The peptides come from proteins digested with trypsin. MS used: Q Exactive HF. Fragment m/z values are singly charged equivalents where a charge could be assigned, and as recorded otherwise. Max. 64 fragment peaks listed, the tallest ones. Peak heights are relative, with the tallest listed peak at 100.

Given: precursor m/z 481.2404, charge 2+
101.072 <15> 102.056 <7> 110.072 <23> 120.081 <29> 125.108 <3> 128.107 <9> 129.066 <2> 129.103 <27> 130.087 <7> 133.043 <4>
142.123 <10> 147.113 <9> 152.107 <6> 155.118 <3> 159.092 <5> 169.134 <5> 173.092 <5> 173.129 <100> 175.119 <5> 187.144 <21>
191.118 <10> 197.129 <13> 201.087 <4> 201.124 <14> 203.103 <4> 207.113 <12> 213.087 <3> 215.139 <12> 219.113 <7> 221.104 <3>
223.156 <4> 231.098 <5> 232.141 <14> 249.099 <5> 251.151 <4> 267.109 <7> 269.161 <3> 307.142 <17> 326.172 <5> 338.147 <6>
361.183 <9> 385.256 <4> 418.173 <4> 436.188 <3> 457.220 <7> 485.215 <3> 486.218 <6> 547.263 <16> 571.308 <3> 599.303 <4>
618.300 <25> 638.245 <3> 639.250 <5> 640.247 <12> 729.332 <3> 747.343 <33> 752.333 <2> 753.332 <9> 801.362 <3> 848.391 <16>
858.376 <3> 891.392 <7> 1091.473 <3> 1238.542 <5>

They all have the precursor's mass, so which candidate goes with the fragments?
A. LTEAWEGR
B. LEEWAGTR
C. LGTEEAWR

A: LTEAWEGR.

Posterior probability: 0.99
Explained peaks:
102.056: immonium E
159.092: immonium W
175.119: y_1
187.144: a_2
197.129: b_2-H2O
215.139: b_2
232.141: y_2
326.172: b_3-H2O
361.183: y_3
547.263: y_4
618.300: y_5
729.332: y_6-H2O
747.343: y_6
848.391: y_7